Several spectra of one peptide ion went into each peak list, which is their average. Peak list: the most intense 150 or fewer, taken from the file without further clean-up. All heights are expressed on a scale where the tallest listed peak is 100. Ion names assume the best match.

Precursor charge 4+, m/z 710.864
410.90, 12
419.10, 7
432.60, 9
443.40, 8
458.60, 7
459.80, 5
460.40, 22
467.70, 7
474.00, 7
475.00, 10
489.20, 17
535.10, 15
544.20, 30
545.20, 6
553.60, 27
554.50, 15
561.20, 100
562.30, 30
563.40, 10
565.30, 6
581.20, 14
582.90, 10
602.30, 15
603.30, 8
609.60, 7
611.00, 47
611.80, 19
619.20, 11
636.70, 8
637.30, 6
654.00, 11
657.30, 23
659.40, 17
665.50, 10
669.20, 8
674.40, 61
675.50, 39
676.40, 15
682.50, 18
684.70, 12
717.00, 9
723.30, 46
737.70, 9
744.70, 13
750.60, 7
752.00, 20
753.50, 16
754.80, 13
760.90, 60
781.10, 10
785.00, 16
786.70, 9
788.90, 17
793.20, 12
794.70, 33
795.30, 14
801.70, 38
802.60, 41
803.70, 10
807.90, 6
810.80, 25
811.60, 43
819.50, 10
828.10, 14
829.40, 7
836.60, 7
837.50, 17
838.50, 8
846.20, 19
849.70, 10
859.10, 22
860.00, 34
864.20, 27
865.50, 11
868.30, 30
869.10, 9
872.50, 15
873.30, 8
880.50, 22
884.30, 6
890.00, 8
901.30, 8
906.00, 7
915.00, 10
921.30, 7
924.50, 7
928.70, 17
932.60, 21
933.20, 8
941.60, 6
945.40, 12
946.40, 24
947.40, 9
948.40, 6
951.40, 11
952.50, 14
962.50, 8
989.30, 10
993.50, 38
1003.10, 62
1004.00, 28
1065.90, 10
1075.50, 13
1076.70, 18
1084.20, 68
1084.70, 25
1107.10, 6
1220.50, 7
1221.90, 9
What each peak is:
460.40  y4
561.20  y5 +T
674.40  y6 +L
837.50  y7 +Y
951.40  y8 +N
810.80  y15^2+
932.60  y17^2+ +EN
989.30  y18^2+ +L
581.20  b5
1220.50  b11
611.00  b11^2+
659.40  b12^2+ +P
744.70  b14^2+ +IG
794.70  b15^2+ +T
945.40  b18^2+ +TAE
1084.20  b20^2+ +NY
993.50  b19-18^2+
562.30  y5 isotope
838.50  y7 isotope
Peptide call: LGLHC[Carbamidomethyl]VALLENPIGTTAENYLTNGNR
Reliability: almost certain, 99%
Elemental formula: C122H198N36O40S; Monoisotopic mass: 2839.4287 Da; Explained intensity: 29%; Cleavages seen: 12 of 25; Organism: Escherichia coli; Stretches of unproven order: L1-C5, V6-L8, E10-N11, I13-G14, T16-E18, N23-R26

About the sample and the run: Source organism: Escherichia coli. Spectra were acquired by CID fragmentation. Fragments were measured at unit resolution, so match them within 0.5 m/z.